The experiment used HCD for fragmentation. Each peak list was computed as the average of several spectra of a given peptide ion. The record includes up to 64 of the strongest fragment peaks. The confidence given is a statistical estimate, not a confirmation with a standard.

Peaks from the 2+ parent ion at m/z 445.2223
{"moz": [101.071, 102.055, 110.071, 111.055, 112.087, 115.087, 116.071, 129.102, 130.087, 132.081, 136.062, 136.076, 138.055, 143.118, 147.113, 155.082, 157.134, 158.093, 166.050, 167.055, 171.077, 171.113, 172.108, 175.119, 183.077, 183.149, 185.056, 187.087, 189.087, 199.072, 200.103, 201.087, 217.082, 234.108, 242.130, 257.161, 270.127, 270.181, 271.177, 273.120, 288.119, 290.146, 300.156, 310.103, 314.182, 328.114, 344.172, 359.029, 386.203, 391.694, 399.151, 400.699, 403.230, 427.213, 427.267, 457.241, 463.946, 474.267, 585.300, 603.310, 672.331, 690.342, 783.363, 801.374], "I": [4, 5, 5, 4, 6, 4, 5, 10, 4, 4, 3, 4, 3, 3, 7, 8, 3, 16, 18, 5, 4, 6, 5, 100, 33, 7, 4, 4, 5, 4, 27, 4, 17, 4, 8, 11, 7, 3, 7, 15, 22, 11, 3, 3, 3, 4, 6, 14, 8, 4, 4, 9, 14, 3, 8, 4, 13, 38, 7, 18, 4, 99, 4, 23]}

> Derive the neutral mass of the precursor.
The value is 888.430 Da, the product of (m/z − 1.00728) and 2.

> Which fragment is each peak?
101.071 -> imm. Q | 102.055 -> imm. E | 112.087 -> imm. R-NH3 | 158.093 -> y1-NH3 | 172.108 -> a2 | 175.119 -> y1 | 183.077 -> b2-NH3 | 189.087 -> internal-SE-CO | 199.072 -> internal-SE-H2O | 200.103 -> b2 | 201.087 -> internal-EA | 217.082 -> internal-SE | 273.120 -> y2-NH3 | 288.119 -> internal-SEA | 290.146 -> y2 | 300.156 -> internal-ALD | 386.203 -> y3-NH3 | 399.151 -> b4-NH3 | 400.699 -> y7-H2O++ | 403.230 -> y3 | 457.241 -> y4-NH3 | 474.267 -> y4 | 585.300 -> y5-H2O | 603.310 -> y5 | 672.331 -> y6-H2O | 690.342 -> y6 | 801.374 -> y7-NH3

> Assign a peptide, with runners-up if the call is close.
AQSEALDR, 0.99

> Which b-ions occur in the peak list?
b2.

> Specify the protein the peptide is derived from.
High-affinity branched-chain amino acid transport ATP-binding protein LivG (livG, P0A9S7), residues 126 to 133.

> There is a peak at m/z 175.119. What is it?
Ion y1 is the peak at m/z 175.119: the last residue (R), charge 1+.

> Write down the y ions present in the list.
y1, y2, y3, y4, y5 and y6.